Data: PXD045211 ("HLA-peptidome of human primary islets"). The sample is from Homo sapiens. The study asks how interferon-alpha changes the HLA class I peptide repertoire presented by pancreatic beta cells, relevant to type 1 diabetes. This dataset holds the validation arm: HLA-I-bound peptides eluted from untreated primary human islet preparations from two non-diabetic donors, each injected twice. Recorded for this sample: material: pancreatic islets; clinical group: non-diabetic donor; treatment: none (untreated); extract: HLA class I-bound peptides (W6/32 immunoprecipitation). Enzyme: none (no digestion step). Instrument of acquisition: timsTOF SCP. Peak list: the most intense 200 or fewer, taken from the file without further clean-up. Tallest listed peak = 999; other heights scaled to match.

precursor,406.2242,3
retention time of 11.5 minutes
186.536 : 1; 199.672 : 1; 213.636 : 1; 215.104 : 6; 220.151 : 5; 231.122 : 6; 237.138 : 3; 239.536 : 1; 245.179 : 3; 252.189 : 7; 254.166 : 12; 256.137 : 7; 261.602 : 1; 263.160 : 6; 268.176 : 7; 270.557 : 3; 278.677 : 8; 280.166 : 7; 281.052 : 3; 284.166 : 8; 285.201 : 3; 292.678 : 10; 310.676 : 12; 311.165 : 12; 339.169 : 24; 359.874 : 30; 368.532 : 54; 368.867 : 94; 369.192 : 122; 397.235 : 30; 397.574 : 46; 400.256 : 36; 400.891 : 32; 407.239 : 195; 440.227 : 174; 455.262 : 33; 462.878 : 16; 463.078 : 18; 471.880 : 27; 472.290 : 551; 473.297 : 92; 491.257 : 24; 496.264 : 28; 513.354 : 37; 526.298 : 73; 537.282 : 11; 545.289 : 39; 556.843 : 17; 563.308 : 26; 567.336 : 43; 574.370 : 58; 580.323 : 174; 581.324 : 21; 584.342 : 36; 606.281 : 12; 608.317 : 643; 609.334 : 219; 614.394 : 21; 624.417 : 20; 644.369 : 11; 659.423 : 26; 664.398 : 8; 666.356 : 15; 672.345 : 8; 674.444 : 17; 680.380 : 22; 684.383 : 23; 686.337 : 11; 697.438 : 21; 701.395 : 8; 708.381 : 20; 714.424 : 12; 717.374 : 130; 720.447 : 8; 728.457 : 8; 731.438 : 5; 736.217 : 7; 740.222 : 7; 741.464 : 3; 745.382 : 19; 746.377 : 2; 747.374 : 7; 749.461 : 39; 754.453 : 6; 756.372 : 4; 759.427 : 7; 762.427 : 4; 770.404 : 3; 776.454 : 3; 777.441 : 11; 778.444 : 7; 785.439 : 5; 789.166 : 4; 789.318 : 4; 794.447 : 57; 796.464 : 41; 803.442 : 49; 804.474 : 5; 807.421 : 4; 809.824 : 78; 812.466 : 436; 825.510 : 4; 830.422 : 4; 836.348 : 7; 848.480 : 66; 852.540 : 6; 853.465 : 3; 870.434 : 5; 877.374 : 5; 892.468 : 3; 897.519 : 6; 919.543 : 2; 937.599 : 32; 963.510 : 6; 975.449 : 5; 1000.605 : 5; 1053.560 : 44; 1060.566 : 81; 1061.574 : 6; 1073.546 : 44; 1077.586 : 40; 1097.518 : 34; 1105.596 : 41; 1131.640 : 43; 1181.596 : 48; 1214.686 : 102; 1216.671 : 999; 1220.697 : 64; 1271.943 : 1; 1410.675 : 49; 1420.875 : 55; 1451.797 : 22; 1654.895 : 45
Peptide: RPDAPAHPRSL
Probability: 0.99
Error: +2.9 ppm | Share of listed intensity explained: 51% | Bond coverage: 7 of 10 | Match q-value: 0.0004 | Measured neutral mass: 1215.651 Da | Stretches of unproven order: P8-L11
Annotated peaks:
ion	m/z
b2-NH3	237.138
b2	254.166
b3	369.192
b4	440.227
y4-NH3	455.262
y4	472.290
y4 isotope	473.297
b9-NH3++	491.257
b5	537.282
a6	580.323
a6 isotope	581.324
b6	608.317
y6	680.380
a7	717.374
b7	745.382
b7 isotope	746.377
y7-H2O	759.427
y7	777.441
y7 isotope	778.444
y8	848.480
y9	963.510
y10	1060.566
y10 isotope	1061.574
p	1216.671